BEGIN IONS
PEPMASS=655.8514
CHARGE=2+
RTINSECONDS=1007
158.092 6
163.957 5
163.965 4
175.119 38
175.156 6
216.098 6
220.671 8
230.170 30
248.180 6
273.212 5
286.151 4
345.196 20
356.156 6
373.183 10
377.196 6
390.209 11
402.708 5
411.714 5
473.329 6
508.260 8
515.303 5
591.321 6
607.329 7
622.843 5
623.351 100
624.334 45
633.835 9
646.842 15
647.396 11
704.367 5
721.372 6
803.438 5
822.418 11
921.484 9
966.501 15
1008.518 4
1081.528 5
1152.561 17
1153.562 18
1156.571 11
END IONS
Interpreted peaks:
mz,ion
158.09,y1-NH3
175.12,y1
230.17,intact tag
286.15,y2-NH3
345.20,b1
373.18,y3-NH3
390.21,y3
508.26,b2
607.33,b3
646.84,prec-H2O++
704.37,y6
721.37,b4
803.44,y7
822.42,b5
921.48,b6
966.50,y8
1008.52,b7
Top candidate: (tmt)-DYVNTVSQR
Certainty: 0.99
Also possible: none found
Modifications: a TMT 6/10/11-plex tag on the N-terminus
Formula: C53[13C]4H92N15[15N]O19
Share of listed intensity explained: 41%
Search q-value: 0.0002
Neutral mass: 1309.688 Da

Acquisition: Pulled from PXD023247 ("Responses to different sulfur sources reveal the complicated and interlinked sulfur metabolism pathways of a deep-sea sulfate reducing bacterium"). Sample species: Oceanidesulfovibrio marinus. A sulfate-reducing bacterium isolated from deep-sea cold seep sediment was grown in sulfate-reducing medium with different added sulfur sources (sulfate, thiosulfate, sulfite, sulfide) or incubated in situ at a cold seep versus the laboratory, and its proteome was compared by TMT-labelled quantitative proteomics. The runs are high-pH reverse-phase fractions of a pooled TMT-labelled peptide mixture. The peptides come from proteins digested with trypsin. Data were collected with HCD fragmentation on Q Exactive Plus.